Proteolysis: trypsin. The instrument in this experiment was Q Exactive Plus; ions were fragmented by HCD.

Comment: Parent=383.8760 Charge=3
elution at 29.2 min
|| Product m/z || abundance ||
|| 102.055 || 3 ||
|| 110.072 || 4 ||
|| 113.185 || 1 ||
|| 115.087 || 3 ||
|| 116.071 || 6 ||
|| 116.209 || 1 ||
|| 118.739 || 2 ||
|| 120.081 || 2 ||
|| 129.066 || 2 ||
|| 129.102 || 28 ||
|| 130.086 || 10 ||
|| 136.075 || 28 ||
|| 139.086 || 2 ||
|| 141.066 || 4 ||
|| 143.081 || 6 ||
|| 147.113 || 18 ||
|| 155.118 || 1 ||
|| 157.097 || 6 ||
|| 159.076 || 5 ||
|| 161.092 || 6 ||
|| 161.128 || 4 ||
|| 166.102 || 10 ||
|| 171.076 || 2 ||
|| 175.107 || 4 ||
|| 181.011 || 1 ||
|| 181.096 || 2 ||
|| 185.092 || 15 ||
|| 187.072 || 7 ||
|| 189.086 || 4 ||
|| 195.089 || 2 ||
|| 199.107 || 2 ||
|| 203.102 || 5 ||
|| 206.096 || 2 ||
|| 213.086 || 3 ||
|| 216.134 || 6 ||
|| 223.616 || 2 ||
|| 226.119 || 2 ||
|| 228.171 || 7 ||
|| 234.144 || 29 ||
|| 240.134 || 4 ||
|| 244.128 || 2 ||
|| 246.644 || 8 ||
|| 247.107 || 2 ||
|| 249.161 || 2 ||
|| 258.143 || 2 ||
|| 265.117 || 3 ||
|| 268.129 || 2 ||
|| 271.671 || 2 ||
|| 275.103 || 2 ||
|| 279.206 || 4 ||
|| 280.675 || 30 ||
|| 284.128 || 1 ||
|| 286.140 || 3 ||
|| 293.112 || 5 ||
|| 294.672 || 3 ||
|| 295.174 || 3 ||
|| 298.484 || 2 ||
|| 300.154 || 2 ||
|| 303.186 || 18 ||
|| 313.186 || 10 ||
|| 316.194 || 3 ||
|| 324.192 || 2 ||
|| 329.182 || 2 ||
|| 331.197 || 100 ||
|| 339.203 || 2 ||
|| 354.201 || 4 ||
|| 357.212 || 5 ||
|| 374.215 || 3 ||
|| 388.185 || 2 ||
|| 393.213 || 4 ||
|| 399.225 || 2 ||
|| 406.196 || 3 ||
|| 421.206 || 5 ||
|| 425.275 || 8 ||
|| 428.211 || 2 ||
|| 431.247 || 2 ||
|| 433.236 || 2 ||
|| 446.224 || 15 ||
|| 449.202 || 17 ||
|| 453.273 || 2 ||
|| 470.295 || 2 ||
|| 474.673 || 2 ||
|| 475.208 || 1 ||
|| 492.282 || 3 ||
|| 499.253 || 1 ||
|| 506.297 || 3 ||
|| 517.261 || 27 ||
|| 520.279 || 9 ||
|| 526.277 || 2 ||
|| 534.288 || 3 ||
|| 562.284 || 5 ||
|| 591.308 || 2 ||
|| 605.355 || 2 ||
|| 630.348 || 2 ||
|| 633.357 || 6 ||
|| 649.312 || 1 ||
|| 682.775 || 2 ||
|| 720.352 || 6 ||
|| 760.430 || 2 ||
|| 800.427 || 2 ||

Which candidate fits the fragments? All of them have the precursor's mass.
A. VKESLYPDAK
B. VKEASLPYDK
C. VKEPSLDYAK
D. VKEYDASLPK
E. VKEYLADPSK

Choice E (VKEYLADPSK). b and y ions with a match: 3 for A, 4 for B, 3 for C, 5 for D and 12 for E.

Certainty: 99%
Peak assignments:
m/z 102.055: imm. E
m/z 129.102: y1-18
m/z 130.086: y1-17
m/z 136.075: imm. Y
m/z 147.113: y1
m/z 157.097: y3-18^2
m/z 159.076: internal AD-28
m/z 166.102: y3^2
m/z 185.092: internal PS
m/z 187.072: internal AD
m/z 213.086: internal DP
m/z 216.134: y2-18
m/z 223.616: y4^2
m/z 228.171: b2
m/z 234.144: y2
m/z 240.134: internal KE-18
m/z 258.143: internal KE
m/z 265.117: internal EY-28
m/z 275.103: internal EY-18
m/z 293.112: internal EY
m/z 300.154: internal LAD
m/z 313.186: y3-18
m/z 331.197: y3
m/z 339.203: b3-18
m/z 357.212: b3
m/z 388.185: internal EYL-18
m/z 406.196: internal EYL
m/z 421.206: internal KEY
m/z 428.211: y4-18
m/z 446.224: y4
m/z 492.282: a4
m/z 499.253: y5-18
m/z 517.261: y5
m/z 520.279: b4
m/z 534.288: internal KEYL
m/z 630.348: y6
m/z 633.357: b5